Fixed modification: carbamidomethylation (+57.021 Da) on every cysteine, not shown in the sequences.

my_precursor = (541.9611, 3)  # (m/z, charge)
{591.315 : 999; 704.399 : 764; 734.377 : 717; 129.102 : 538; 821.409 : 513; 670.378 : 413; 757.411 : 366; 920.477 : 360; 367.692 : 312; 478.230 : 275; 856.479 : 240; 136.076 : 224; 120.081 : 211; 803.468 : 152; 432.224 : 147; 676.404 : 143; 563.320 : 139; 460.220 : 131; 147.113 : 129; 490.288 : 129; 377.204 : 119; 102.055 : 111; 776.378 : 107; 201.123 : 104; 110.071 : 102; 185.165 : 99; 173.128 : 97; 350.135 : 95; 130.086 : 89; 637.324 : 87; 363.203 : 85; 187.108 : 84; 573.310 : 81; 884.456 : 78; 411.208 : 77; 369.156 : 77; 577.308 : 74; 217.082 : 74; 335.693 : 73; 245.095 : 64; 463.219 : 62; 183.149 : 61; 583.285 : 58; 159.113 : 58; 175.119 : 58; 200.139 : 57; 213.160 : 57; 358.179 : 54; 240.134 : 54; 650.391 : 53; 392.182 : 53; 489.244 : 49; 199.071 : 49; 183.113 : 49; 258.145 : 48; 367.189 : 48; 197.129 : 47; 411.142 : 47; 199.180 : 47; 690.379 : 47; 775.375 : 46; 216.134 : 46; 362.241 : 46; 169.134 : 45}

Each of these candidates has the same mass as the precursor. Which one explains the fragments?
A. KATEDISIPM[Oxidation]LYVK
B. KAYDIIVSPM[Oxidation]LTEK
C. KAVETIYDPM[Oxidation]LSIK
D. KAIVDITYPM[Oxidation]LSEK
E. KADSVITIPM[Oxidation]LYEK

B: KAYDIIVSPM[Oxidation]LTEK.

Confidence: almost certain, 99%
Annotated peaks: 102.055 -> immonium E, 129.102 -> y1-H2O, 130.086 -> y1-NH3, 136.076 -> immonium Y, 147.113 -> y1, 159.113 -> int(VS-CO), 183.113 -> b2-NH3, 185.165 -> int(IV-CO), 187.108 -> int(VS), 200.139 -> b2, 213.160 -> int(IV), 245.095 -> int(PM[Oxidation]), 258.145 -> y2-H2O, 335.693 -> y6-CH4SO++, 350.135 -> int(AYD), 358.179 -> int(PM[Oxidation]L), 363.203 -> b3, 367.692 -> y6++, 377.204 -> y3, 392.182 -> int(YDI), 411.208 -> y7++, 460.220 -> b4-H2O, 463.219 -> int(AYDI), 478.230 -> b4, 490.288 -> y4, 563.320 -> a5, 573.310 -> b5-H2O, 591.315 -> b5, 637.324 -> y5, 670.378 -> y6-CH4SO, 676.404 -> a6, 704.399 -> b6, 734.377 -> y6, 757.411 -> y7-CH4SO, 803.468 -> b7, 821.409 -> y7, 856.479 -> y8-CH4SO, 920.477 -> y8